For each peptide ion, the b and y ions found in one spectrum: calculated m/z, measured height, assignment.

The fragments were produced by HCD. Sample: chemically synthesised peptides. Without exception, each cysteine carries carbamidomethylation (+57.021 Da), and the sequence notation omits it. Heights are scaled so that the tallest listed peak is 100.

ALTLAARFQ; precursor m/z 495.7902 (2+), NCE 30
'592.320' '100' y5 / '806.452' '54' y7 / '705.404' '40' y6 / '521.283' '35' y4 / '185.128' '30' b2 / '286.176' '24' b3 / '147.076' '13' y1 / '450.246' '7' y3 /
'294.145' '4' y2 / '353.206' '3' y6++ / '697.436' '3' b7 / '399.260' '2' b4 / '403.730' '2' y7++ / '470.297' '1' b5

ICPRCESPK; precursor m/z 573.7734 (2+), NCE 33
'873.425' '100' y7 / '903.381' '67' b7 / '244.166' '50' y2 / '517.231' '46' y8++ / '816.349' '33' b6 / '437.216' '26' y7++ / '274.122' '25' b2 / '331.198' '15' y3 /
'1033.455' '13' y8 / '147.113' '12' y1 / '620.271' '4' y5 / '687.307' '3' b5

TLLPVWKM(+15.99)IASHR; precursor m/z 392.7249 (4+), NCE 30
'399.210' '100' y3 / '522.774' '84' y8++ / '414.225' '83' y10+++ / '470.247' '82' y4 / '620.835' '64' y10++ / '215.139' '60' b2 / '583.331' '55' y5 / '572.308' '48' y9++ /
'175.119' '46' y1 / '730.366' '42' y6 / '429.734' '35' y7++ / '858.461' '20' y7 / '312.178' '18' y2 / '328.223' '11' b3 / '1044.541' '11' y8 / '365.687' '9' y6++ /
'425.276' '4' b4 / '156.593' '3' y2++ / '200.109' '2' y3++ / '235.627' '2' y4++

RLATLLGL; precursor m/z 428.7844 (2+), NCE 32
'555.361' '100' b5 / '189.123' '62' y2 / '668.445' '58' b6 / '132.102' '47' y1 / '725.467' '42' b7 / '442.277' '19' b4 / '302.207' '3' y3 / '341.230' '2' b3

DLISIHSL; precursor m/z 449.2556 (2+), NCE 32
'356.193' '100' y3 / '556.309' '82' y5 / '110.071' '64' imm(H) / '229.118' '61' b2 / '669.393' '54' y6 / '469.277' '14' y4 / '132.102' '11' y1 / '219.134' '7' y2 /
'342.202' '4' b3

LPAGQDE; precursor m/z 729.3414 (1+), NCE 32
'616.257' '100' y6 / '211.144' '34' b2 / '467.261' '27' b5 / '582.288' '23' b6 / '282.181' '20' b3 / '263.087' '15' y2 / '448.167' '13' y4 / '339.203' '8' b4 /
'519.205' '8' y5 / '391.146' '7' y3 / '148.060' '3' y1

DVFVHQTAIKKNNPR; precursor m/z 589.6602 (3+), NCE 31
'653.871' '100' y11++ / '776.939' '68' y13++ / '703.405' '49' y12++ / '215.103' '30' b2 / '628.353' '29' y5 / '362.171' '28' b3 / '585.341' '21' y10++ / '500.258' '18' y4 /
'756.448' '17' y6 / '378.727' '11' y6++ / '1041.616' '11' y9 / '175.119' '7' y1 / '521.312' '7' y9++ / '898.442' '7' b8 / '272.172' '6' y2 / '314.680' '6' y5++ /
'869.532' '6' y7 / '1169.675' '6' y10 / '598.298' '5' b5 / '940.569' '5' y8 / '386.215' '4' y3 / '435.269' '4' y7++ / '461.239' '4' b4 / '570.314' '4' b10++ /
'827.405' '4' b7 / '1011.526' '4' b9 / '470.788' '2' y8++ / '691.383' '2' b12++ / '726.357' '2' b6

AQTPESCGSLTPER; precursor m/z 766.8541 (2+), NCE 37
'1232.558' '100' y11 / '200.103' '64' b2 / '1006.462' '64' y9 / '401.214' '42' y3 / '759.400' '30' y7 / '1135.505' '29' y10 / '919.430' '27' y8 / '616.782' '20' y11++ /
'1333.605' '19' y12 / '175.119' '18' y1 / '301.151' '17' b3 / '502.262' '17' y4 / '615.346' '10' y5 / '702.378' '10' y6 / '667.306' '3' y12++

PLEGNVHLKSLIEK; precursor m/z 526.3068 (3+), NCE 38
'147.113' '100' y1 / '211.144' '69' b2 / '276.155' '69' y2 / '589.356' '49' y5 / '717.451' '44' y6 / '683.888' '39' y12++ / '830.535' '38' y7 / '484.300' '36' y8++ /
'967.594' '35' y8 / '619.367' '33' y11++ / '389.239' '31' y3 / '740.430' '29' y13++ / '610.320' '25' b6 / '340.187' '23' b3 / '511.251' '19' b5 / '374.193' '17' b7++ /
'747.378' '13' b7 / '502.324' '12' y4 / '533.835' '8' y9++ / '860.462' '7' b8 / '494.782' '6' b9++ / '590.856' '6' y10++ / '594.840' '6' b11++ / '397.208' '5' b4 /
'1237.726' '5' y11 / '1066.662' '4' y9 / '430.735' '2' b8++ / '988.557' '2' b9 / '1075.589' '2' b10 / '1188.674' '2' b11

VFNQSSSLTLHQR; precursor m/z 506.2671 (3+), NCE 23
'635.829' '100' y11++ / '709.363' '29' y12++ / '514.778' '18' y9++ / '247.144' '17' b2 / '578.807' '12' y10++ / '440.236' '4' y3 / '471.262' '4' y8++ / '654.368' '4' y5 /
'361.187' '3' b3 / '1028.548' '3' y9 / '303.178' '2' y2 / '489.246' '2' b4 / '553.320' '2' y4 / '941.516' '2' y8 / '427.746' '1' y7++ / '854.484' '1' y7

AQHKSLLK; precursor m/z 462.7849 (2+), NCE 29
'725.467' '100' y6 / '363.237' '82' y6++ / '147.113' '69' y1 / '200.103' '39' b2 / '588.408' '39' y5 / '460.313' '28' y4 / '337.162' '26' b3 / '778.457' '23' b7 /
'665.373' '19' b6 / '260.197' '17' y2 / '465.257' '9' b4 / '427.266' '7' y7++ / '552.289' '7' b5 / '389.732' '6' b7++ / '373.281' '4' y3 / '333.190' '2' b6++

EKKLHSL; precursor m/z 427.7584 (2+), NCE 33
'362.211' '100' b6++ / '219.134' '75' y2 / '356.193' '68' y3 / '597.372' '68' y5 / '110.071' '44' imm(H) / '132.102' '36' y1 / '723.415' '31' b6 / '636.383' '24' b5 /
'469.277' '23' y4 / '318.695' '22' b5++ / '363.237' '17' y6++ / '499.324' '8' b4 / '725.467' '8' y6

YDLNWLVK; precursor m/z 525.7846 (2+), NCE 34
'772.472' '100' y6 / '887.499' '100' y7 / '279.098' '71' b2 / '659.388' '50' y5 / '147.113' '48' y1 / '246.181' '44' y2 / '359.265' '37' y3 / '545.345' '37' y4 /
'392.182' '5' b3 / '506.225' '4' b4 / '692.304' '4' b5